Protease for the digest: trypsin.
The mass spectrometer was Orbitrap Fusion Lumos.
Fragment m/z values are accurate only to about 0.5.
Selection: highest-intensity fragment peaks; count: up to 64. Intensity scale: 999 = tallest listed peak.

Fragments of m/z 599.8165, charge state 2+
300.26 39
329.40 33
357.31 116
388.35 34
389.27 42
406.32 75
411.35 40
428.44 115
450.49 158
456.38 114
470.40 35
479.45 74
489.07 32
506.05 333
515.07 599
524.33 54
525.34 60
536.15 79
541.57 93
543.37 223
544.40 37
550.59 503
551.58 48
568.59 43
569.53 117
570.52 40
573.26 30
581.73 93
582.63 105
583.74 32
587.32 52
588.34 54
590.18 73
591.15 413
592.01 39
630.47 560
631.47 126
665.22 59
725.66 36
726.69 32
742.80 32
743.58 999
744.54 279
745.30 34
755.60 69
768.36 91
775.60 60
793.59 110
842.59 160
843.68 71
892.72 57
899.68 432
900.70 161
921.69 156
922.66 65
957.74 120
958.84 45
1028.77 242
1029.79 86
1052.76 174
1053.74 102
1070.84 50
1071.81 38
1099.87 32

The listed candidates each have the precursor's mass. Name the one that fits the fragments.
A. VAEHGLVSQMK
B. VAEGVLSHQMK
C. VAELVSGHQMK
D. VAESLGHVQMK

Candidate B, VAEGVLSHQMK. Matched fragment ions of the b and y series: 12 for A, 18 for B, 12 for C and 11 for D.

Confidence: very high, 99%
Fragment matches: 300.26 b3, 329.40 a4, 357.31 b4, 388.35 y3-18, 389.27 y3-17, 406.32 y3, 428.44 a5, 450.49 y8^2, 456.38 b5, 506.05 y9-18^2, 515.07 y9^2, 525.34 y4-18, 541.57 y10-18^2 or a6, 543.37 y4, 544.40 y4+i, 550.59 y10^2, 569.53 b6, 570.52 b6+i, 591.15 precursor-18^2, 630.47 y5, 631.47 y5+i, 743.58 y6, 744.54 y6+i, 775.60 b8-18, 793.59 b8, 842.59 y7, 843.68 y7+i, 899.68 y8, 900.70 y8+i, 921.69 b9, 922.66 b9+i, 1028.77 y9, 1029.79 y9+i, 1052.76 b10, 1053.74 b10+i, 1099.87 y10